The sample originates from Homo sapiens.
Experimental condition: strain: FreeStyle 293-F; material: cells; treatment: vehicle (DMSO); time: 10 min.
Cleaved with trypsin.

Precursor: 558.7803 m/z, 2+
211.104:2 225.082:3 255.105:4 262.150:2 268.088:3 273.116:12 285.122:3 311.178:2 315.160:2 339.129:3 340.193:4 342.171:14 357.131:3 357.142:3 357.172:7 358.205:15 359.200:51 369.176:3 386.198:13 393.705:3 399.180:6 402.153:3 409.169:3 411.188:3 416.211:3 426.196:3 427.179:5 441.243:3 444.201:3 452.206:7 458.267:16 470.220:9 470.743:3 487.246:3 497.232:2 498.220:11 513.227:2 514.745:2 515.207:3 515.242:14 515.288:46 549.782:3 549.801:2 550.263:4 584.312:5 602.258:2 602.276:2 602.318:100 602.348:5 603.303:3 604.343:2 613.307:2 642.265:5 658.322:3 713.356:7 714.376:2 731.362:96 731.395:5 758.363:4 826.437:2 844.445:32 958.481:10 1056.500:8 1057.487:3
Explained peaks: {"602.318": "y5", "731.362": "y6 +E", "844.445": "y7 +L", "273.116": "b3 +GSQ", "386.198": "b4 +L", "515.242": "b5 +E", "584.312": "y5-H2O", "713.356": "y6-H2O", "357.172": "y6-H2O 2+", "826.437": "y7-H2O", "255.105": "b3-H2O", "369.176": "b4-NH3", "497.232": "b5-H2O", "498.220": "b5-NH3", "358.205": "a4", "487.246": "a5", "549.782": "parent-H2O 2+", "550.263": "parent-NH3 2+"}
Candidates, best first:
1. GSQLEDQALR - 90%
Elemental formula: C45H77N15O18; Mass error: -9.9 ppm; Matched intensity: 55%; Cleavages seen: 3 of 9; Residues whose order the peaks leave open: G1-Q3, D6-R10